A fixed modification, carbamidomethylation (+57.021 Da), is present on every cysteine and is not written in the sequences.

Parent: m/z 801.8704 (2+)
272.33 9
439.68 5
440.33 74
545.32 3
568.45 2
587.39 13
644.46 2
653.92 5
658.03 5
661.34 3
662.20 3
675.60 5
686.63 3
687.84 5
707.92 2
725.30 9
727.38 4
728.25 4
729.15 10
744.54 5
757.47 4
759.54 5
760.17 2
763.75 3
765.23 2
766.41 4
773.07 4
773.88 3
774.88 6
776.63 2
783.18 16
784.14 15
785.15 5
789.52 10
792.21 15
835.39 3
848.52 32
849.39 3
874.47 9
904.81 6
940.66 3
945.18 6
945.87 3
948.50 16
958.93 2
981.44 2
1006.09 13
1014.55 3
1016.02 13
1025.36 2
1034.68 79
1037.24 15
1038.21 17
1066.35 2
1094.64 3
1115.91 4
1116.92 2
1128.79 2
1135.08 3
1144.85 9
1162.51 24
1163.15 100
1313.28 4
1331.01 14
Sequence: (ac)-AASSADLADDGFPAPR [99%]
Explained intensity: 33%
Bonds covered: 4 of 15
Protein's organism: Oryza sativa
Observed mass: 1601.726 Da
Ions assigned: 1163.15 (b12) | 440.33 (y4) | 587.39 (y5 or y11²⁺) | 729.15 (b8) | 272.33 (y2 or b3) | 874.47 (y8) | 545.32 (b6) | 644.46 (y6)

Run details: Sampled organism(s): Oryza sativa. The sample: material: undifferentiated cultured cells; extract: tryptic digest; fraction: IEF fraction 1. Digested with trypsin. Source instrument: LTQ Orbitrap. MS2 resolution: low (0.5 m/z tolerance).